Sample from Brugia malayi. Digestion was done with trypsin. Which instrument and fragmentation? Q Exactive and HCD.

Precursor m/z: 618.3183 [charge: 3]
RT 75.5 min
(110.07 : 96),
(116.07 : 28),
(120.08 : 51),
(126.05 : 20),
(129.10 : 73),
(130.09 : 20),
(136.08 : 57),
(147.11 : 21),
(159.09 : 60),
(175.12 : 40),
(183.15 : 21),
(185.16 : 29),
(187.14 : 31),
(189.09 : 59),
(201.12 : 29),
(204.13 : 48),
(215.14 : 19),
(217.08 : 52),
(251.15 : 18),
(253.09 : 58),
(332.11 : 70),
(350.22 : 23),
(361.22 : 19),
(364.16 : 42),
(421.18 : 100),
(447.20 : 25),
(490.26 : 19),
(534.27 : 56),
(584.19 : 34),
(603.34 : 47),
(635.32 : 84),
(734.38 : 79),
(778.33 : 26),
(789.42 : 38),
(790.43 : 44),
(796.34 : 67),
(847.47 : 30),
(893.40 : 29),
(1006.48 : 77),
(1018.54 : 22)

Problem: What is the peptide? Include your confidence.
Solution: VLHDTDDPLIVTLGC[+57.0215]GK
Reliability: confident, 99%

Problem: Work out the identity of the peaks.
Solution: y4 at 421.18 | imm(H) at 110.07 | y6 at 635.32 | y7 at 734.38 | b9 at 1006.48 | y1-H2O at 129.10 | b7 at 796.34 | internal-HD at 253.09 | y5 at 534.27 | y2 at 204.13 | y3 at 364.16 | internal-TL-CO at 187.14 | y8 at 847.47 | a2 at 185.16 | internal-VT at 201.12 | b8 at 893.40 | b7-H2O at 778.33 | b8^2 at 447.20 | b3 at 350.22 | y1 at 147.11 | y1-NH3 at 130.09 | internal-TL at 215.14 | internal-LH at 251.15
Further peaks fit a co-eluting peptide: SEDLWLESVR, 2+, precursor 617.31. Ions: y1 at 175.12 | b2 at 217.08 | b3 at 332.11 | y3 at 361.22 | y4 at 490.26 | y5 at 603.34 | y6 at 789.42